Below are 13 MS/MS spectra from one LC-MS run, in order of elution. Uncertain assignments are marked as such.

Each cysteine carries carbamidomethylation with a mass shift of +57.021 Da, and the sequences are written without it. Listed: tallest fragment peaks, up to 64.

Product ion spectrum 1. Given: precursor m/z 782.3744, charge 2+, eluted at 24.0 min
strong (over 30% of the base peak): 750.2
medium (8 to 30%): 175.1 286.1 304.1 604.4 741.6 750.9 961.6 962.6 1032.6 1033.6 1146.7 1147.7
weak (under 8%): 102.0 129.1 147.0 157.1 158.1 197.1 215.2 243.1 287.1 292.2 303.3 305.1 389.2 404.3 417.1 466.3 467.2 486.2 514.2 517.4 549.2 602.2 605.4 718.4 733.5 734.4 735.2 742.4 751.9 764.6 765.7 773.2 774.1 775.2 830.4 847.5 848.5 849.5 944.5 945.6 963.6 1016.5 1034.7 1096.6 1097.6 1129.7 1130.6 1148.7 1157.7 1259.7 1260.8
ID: SSEINANNESLTQR at M+1
Certainty: 0.98
Annotation: [(303.3, "y2"), (404.3, "y3"), (517.4, "y4"), (604.4, "y5"), (733.5, "y6"), (847.5, "y7"), (961.6, "y8"), (1032.6, "y9"), (1146.7, "y10"), (1259.7, "y11"), (304.1, "b3"), (417.1, "b4"), (944.5, "y8-NH3"), (1129.7, "y10-NH3"), (286.1, "b3-H2O"), (514.2, "b5-NH3"), (389.2, "a4"), (175.1, "b2 or y1"), (605.4, "y5 iso1"), (734.4, "y6 iso1"), (848.5, "y7 iso1"), (945.6, "y8-NH3 iso1"), (962.6, "y8 iso1"), (1130.6, "y10-NH3 iso1"), (1147.7, "y10 iso1"), (1260.8, "y11 iso1")]

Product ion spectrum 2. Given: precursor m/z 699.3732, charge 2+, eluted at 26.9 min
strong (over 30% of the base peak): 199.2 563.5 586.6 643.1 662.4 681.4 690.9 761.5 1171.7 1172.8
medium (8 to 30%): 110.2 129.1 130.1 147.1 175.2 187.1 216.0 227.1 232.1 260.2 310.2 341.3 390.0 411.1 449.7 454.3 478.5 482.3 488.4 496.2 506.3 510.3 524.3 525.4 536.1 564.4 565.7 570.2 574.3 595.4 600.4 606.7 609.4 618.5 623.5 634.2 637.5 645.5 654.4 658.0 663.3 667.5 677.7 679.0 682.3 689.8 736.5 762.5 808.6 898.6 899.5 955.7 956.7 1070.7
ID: ILTN[+0.9840]GHVVGETTR
Certainty: 0.95
Annotation: [(175.2, "y1"), (506.3, "y4"), (563.5, "y5"), (662.4, "y6"), (761.5, "y7"), (898.6, "y8"), (955.7, "y9"), (478.5, "y9++"), (1070.7, "y10"), (536.1, "y10++"), (1171.7, "y11"), (586.6, "y11++"), (643.1, "y12++"), (227.1, "b2"), (637.5, "b6"), (736.5, "b7"), (488.4, "y4-H2O"), (645.5, "y6-NH3"), (482.3, "b5-H2O"), (199.2, "a2"), (690.9, "prec-H2O++"), (110.2, "imm(H)"), (564.4, "y5 iso1"), (663.3, "y6 iso1"), (762.5, "y7 iso1"), (899.5, "y8 iso1"), (956.7, "y9 iso1")]

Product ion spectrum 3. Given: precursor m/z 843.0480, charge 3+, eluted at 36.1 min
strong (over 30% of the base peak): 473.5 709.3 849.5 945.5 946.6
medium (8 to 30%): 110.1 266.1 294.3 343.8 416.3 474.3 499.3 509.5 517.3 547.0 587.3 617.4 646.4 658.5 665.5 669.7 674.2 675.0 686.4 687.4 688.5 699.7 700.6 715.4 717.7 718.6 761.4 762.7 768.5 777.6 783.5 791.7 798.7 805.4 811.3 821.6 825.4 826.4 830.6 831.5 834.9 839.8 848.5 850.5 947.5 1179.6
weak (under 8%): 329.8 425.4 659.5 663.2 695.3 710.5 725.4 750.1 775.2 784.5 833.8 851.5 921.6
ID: HQSPHVYPANTDSFPSDETPSGR at M+1
Certainty: 0.98
Annotation: [(416.3, "y4"), (517.3, "y5"), (646.4, "y6"), (761.4, "y7"), (848.5, "y8"), (945.5, "y9"), (473.5, "y9++"), (547.0, "y10++"), (1179.6, "y11"), (725.4, "y20+++"), (266.1, "b2"), (587.3, "b5"), (294.3, "b5++"), (686.4, "b6"), (343.8, "b6++"), (849.5, "b7"), (425.4, "b7++"), (509.5, "b9++"), (791.7, "b14++"), (665.5, "b12-H2O++"), (658.5, "a6"), (830.6, "y16-H2O++ or y8-H2O"), (839.8, "y16++ or b15++"), (110.1, "imm(H)"), (850.5, "b7 iso1")]

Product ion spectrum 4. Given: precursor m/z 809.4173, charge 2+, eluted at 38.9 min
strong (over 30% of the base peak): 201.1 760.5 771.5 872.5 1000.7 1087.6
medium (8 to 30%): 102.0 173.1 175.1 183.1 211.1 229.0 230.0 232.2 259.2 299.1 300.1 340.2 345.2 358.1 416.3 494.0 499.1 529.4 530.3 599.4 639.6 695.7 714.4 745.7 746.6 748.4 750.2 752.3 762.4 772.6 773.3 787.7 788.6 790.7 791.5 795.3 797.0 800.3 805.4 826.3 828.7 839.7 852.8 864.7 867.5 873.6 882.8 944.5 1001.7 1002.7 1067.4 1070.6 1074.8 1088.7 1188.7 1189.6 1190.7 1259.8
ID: EVEATSQTGGQLALGR at M+1
Certainty: 0.99
Annotation: [(175.1, "y1"), (232.2, "y2"), (345.2, "y3"), (416.3, "y4"), (529.4, "y5"), (714.4, "y7"), (771.5, "y8"), (872.5, "y9"), (1000.7, "y10"), (1087.6, "y11"), (1188.7, "y12"), (1259.8, "y13"), (358.1, "b3"), (530.3, "b5"), (211.1, "b2-H2O"), (340.2, "b3-H2O"), (599.4, "b6-H2O"), (1070.6, "b11-H2O"), (201.1, "a2"), (772.6, "y8 iso1"), (873.6, "y9 iso1"), (1001.7, "y10 iso1"), (1088.7, "y11 iso1")]

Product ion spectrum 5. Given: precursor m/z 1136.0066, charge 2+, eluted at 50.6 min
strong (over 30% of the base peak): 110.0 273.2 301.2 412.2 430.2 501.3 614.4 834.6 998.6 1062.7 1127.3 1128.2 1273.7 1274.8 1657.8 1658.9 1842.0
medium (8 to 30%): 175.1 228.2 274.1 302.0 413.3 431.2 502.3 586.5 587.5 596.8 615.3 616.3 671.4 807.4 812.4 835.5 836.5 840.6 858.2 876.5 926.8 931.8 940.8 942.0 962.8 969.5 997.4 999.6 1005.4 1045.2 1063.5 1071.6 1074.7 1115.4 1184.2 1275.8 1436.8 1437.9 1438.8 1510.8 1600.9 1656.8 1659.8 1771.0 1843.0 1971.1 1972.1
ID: HYEALGYYPNRVTN[+0.9840]AEEDE
Certainty: 0.40
Other contenders: HYEALGYYPNRVTNAEEDE at M+1 [0.35]; HYEALGYYPN[+0.9840]RVTNAEEDE [0.15]
Deamidation and a 13C precursor both add about 1 Da.
Annotation for the first candidate: [(1274.8, "y11"), (1437.9, "y12"), (1600.9, "y13"), (1657.8, "y14"), (1771.0, "y15"), (1842.0, "y16"), (1971.1, "y17"), (301.2, "b2"), (430.2, "b3"), (501.3, "b4"), (614.4, "b5"), (671.4, "b6"), (834.6, "b7"), (997.4, "b8"), (840.6, "b14++"), (940.8, "b16++"), (1005.4, "b17++"), (1062.7, "b18++"), (412.2, "b3-H2O"), (273.2, "a2"), (586.5, "a5"), (969.5, "a8"), (1127.3, "prec-H2O++"), (413.3, "b3-H2O iso1"), (615.3, "b5 iso1"), (835.5, "b7 iso1"), (1275.8, "y11 iso1"), (1438.8, "y12 iso1"), (1658.9, "y14 iso1"), (1843.0, "y16 iso1"), (1972.1, "y17 iso1")]

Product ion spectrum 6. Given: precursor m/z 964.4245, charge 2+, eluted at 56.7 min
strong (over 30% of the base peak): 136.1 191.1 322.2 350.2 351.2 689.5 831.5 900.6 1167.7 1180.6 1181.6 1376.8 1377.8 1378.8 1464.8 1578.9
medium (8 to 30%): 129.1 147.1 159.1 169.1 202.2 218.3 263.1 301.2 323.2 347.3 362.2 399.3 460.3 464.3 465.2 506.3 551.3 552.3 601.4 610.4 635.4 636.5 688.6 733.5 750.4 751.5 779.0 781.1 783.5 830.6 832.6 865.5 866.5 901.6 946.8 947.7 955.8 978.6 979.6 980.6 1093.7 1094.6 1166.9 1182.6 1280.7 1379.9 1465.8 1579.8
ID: YWNSPVSDIDDNSSEAK at M+1
Certainty: 0.98
Annotation: [(147.1, "y1"), (218.3, "y2"), (347.3, "y3"), (635.4, "y6"), (750.4, "y7"), (865.5, "y8"), (978.6, "y9"), (1093.7, "y10"), (1180.6, "y11"), (1376.8, "y13"), (350.2, "b2"), (464.3, "b3"), (551.3, "b4"), (129.1, "y1-H2O"), (733.5, "y7-NH3"), (322.2, "a2"), (159.1, "imm(W)")]

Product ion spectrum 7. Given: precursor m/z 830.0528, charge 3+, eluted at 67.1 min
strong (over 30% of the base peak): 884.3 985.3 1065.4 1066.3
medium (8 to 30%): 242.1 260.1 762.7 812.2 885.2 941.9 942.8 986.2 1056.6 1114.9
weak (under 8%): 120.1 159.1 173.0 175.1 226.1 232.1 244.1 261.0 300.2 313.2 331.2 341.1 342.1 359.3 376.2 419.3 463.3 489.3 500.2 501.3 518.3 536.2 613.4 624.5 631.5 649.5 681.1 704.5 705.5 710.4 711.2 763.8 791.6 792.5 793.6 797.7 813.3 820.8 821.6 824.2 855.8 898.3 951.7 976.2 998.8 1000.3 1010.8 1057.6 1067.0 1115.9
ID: DGSVCSDGSVYLSANLVESESRR at M+1
Certainty: 0.85
Other contenders: DGSVCSDGSVYLSAN[+0.9840]LVESESRR [0.15]
Deamidation and a 13C precursor both add about 1 Da.
Annotation for the first candidate: [(175.1, "y1"), (331.2, "y2"), (624.5, "y11++"), (681.1, "y12++"), (762.7, "y13++"), (812.2, "y14++"), (884.3, "y16++"), (941.9, "y17++"), (985.3, "y18++"), (1065.4, "y19++"), (1114.9, "y20++"), (173.0, "b2"), (260.1, "b3"), (359.3, "b4"), (313.2, "y2-H2O"), (242.1, "b3-H2O"), (341.1, "b4-H2O"), (232.1, "a3")]

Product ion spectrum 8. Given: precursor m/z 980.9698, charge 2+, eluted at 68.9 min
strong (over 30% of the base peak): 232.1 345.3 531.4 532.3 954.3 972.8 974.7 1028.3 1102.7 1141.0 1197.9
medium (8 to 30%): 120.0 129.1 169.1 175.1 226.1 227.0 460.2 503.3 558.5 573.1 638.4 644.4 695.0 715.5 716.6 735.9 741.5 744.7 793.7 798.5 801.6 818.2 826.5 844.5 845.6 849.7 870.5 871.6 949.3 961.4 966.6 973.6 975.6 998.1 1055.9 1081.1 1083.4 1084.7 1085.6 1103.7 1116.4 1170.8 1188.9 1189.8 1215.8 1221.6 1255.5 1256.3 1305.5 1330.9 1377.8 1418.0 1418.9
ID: VGNGSESDLQEEAIADLGR at M+1
Certainty: 0.90
Other contenders: VGNGSESDLQ[+0.9840]EEAIADLGR [0.10]
Deamidation and a 13C precursor both add about 1 Da.
Annotation for the first candidate: [(175.1, "y1"), (232.1, "y2"), (345.3, "y3"), (460.2, "y4"), (531.4, "y5"), (644.4, "y6"), (715.5, "y7"), (844.5, "y8"), (845.6, "y16++"), (1116.4, "b11"), (826.5, "y8-H2O"), (129.1, "a2"), (716.6, "y7 iso1")]

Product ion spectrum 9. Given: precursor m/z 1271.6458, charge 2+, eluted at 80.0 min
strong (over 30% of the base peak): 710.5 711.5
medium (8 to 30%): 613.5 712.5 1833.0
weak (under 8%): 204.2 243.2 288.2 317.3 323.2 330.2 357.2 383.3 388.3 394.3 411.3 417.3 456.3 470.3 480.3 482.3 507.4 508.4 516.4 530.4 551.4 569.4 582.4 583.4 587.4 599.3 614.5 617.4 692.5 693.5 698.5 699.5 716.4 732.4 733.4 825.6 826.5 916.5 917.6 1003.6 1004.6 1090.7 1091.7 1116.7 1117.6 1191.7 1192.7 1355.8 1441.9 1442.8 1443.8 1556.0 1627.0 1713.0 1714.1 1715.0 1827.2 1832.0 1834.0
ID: LESAESVISALSYTGHADPPQALGK at M+1
Certainty: 0.95
Annotation: [(204.2, "y2"), (317.3, "y3"), (388.3, "y4"), (516.4, "y5"), (613.5, "y6"), (710.5, "y7"), (825.6, "y8"), (1090.7, "y11"), (1191.7, "y12"), (1441.9, "y14"), (1713.0, "y17"), (243.2, "b2"), (330.2, "b3"), (530.4, "b5"), (617.4, "b6"), (716.4, "b7"), (916.5, "b9"), (1832.0, "b18"), (692.5, "y7-H2O"), (383.3, "b4-H2O"), (599.3, "b6-H2O"), (698.5, "b7-H2O"), (614.5, "y6 iso1")]

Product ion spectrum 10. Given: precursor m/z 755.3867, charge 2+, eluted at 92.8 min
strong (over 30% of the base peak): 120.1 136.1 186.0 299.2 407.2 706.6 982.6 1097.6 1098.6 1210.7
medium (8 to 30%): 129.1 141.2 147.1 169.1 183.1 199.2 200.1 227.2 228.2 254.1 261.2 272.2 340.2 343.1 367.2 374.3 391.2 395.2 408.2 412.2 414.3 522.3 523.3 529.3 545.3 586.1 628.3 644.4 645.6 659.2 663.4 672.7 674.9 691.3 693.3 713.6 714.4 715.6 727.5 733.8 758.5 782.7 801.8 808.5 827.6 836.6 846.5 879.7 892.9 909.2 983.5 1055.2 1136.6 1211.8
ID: ANLLDFEALDPYK at M+1
Certainty: 0.99
Annotation: [(147.1, "y1"), (407.2, "y3"), (522.3, "y4"), (706.6, "y6"), (982.6, "y8"), (1097.6, "y9"), (1210.7, "y10"), (186.0, "b2"), (299.2, "b3"), (412.2, "b4"), (129.1, "y1-H2O"), (169.1, "b2-NH3"), (395.2, "b4-NH3"), (120.1, "imm(F)"), (136.1, "imm(Y)"), (408.2, "y3 iso1"), (1098.6, "y9 iso1"), (1211.8, "y10 iso1")]

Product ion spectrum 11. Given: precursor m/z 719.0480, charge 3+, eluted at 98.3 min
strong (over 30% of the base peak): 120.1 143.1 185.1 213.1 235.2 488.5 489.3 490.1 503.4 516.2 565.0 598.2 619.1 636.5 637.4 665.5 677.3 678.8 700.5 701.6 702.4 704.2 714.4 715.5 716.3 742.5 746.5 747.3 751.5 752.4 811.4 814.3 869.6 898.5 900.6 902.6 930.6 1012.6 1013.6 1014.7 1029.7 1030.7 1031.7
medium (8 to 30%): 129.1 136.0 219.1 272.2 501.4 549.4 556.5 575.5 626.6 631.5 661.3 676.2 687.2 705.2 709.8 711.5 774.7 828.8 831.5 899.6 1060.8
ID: GLDIPHLPSVINFDFPSSAK at M+1
Certainty: 0.90
Annotation: [(489.3, "y5"), (636.5, "y6"), (751.5, "y7"), (898.5, "y8"), (1012.6, "y9"), (746.5, "b7"), (930.6, "b9"), (1029.7, "b10"), (129.1, "y1-H2O"), (120.1, "imm(F)"), (637.4, "y6 iso1"), (752.4, "y7 iso1"), (899.6, "y8 iso1"), (1013.6, "y9 iso1")]

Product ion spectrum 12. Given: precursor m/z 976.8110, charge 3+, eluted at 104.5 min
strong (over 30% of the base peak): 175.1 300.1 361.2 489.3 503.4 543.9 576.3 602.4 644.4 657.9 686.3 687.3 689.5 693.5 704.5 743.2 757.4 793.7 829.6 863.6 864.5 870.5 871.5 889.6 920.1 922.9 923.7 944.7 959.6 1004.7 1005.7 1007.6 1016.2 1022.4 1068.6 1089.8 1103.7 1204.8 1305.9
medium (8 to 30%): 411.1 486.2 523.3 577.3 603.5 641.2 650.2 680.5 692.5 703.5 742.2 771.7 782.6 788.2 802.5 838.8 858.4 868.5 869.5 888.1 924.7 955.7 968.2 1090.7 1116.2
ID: GTDAYAINFEPSESENLLLCTVTLNR at M+1
Certainty: 0.90
Annotation: [(175.1, "y1"), (503.4, "y4"), (602.4, "y5"), (703.5, "y6"), (863.6, "y7"), (1089.8, "y9"), (923.7, "y16++"), (692.5, "b7"), (742.2, "b14++"), (920.1, "b17++"), (486.2, "y4-NH3"), (1090.7, "y9 iso1")]

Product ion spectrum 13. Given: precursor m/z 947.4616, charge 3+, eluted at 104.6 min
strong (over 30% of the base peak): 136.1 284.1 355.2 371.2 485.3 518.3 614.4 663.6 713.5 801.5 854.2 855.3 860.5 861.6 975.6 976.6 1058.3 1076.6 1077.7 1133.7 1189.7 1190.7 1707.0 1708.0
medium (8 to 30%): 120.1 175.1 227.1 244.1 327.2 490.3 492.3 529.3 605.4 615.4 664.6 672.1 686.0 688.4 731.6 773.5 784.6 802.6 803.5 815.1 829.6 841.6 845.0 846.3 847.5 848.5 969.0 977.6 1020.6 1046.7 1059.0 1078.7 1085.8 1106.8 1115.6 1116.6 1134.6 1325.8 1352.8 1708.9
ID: SSSAPVSWM[+15.9949]AIPEGAYLTDFVENPVR at M+1
Certainty: 0.99
Annotation: [(371.2, "y3"), (485.3, "y4"), (614.4, "y5"), (713.5, "y6"), (860.5, "y7"), (975.6, "y8"), (1076.6, "y9"), (1189.7, "y10"), (1352.8, "y11"), (1707.0, "y15"), (854.2, "y15++"), (529.3, "b6"), (1020.6, "b10"), (1133.7, "b11"), (845.0, "y15-H2O++"), (244.1, "b3-H2O"), (784.6, "b8-H2O"), (1115.6, "b11-H2O"), (175.1, "b2 or y1"), (120.1, "imm(F)"), (136.1, "imm(Y)"), (615.4, "y5 iso1"), (861.6, "y7 iso1"), (976.6, "y8 iso1"), (1077.7, "y9 iso1"), (1116.6, "b11-H2O iso1"), (1134.6, "b11 iso1"), (1708.0, "y15 iso1")]

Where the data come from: The sample under study is from Toxoplasma gondii. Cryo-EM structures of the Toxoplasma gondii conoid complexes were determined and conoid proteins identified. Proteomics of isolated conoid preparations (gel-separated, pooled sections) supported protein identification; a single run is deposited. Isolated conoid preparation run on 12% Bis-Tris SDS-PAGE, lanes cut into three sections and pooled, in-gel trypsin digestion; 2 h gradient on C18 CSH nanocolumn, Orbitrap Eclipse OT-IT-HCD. Digested with trypsin. Run on Orbitrap Eclipse. The fragment scans are low resolution (about ±0.5 m/z).